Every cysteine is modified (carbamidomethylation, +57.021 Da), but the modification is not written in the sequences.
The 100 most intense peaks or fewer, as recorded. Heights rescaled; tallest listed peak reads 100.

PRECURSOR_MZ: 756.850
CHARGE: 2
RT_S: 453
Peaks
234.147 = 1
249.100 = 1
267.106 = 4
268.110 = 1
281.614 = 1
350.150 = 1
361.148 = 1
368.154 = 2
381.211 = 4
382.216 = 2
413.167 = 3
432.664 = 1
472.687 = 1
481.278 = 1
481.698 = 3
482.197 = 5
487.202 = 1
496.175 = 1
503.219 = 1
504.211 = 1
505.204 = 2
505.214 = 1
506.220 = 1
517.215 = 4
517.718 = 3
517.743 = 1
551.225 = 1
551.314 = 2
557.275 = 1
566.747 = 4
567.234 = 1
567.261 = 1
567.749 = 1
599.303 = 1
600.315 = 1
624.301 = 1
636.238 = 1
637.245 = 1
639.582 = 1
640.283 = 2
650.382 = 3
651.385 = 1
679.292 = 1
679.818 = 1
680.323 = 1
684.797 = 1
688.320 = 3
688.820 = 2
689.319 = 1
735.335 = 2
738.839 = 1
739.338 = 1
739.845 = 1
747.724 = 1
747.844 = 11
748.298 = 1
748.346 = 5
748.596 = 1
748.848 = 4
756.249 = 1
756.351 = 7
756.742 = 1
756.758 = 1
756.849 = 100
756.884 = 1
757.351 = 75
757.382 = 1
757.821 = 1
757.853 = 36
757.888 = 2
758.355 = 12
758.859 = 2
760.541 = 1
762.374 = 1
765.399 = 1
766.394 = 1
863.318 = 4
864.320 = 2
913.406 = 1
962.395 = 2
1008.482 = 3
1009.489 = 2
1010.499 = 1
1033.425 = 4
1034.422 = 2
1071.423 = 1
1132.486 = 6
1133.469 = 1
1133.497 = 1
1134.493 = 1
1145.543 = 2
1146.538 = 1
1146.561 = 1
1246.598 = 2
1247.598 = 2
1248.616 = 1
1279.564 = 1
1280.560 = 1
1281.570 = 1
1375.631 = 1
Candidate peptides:
  HETHGGEDVAVFSK [high]
PTMs: none
Formula: C65H97N19O23
Share of listed intensity explained: 84%
Cleavages seen: 10 of 13
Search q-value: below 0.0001
Neutral mass: 1511.685 Da
Fragment matches:
mz,ion
234.147,y2
249.100,b2-H2O
267.106,b2
268.110,b2 M+1
368.154,b3
381.211,y3
472.687,b9-H2O^2
481.698,b9^2
487.202,b4-H2O
505.214,b4
517.215,b10^2
517.718,b10^2 M+1
551.314,y5
566.747,b11^2
640.283,b12^2
650.382,y6
651.385,y6 M+1
679.818,y13-NH3^2
680.323,y13-NH3^2 M+1
688.320,y13^2
688.820,y13^2 M+1
689.319,y13^2 M+2
747.844,precursor-H2O^2
748.298,b7
748.346,precursor-H2O^2 M+1
748.848,precursor-H2O^2 M+2
756.849,precursor^2
757.351,precursor^2 M+1
757.853,precursor^2 M+2
758.355,precursor^2 M+3
765.399,y7
863.318,b8
864.320,b8 M+1
962.395,b9
1008.482,y10
1009.489,y10 M+1
1010.499,y10 M+2
1033.425,b10
1034.422,b10 M+1
1132.486,b11
1133.497,b11 M+1
1134.493,b11 M+2
1145.543,y11
1146.538,y11 M+1
1246.598,y12
1247.598,y12 M+1
1279.564,b12
1280.560,b12 M+1
1281.570,b12 M+2
1375.631,y13

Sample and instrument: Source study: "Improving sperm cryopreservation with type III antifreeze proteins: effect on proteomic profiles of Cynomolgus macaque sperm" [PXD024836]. The digestion used trypsin. MS used: timsTOF Pro.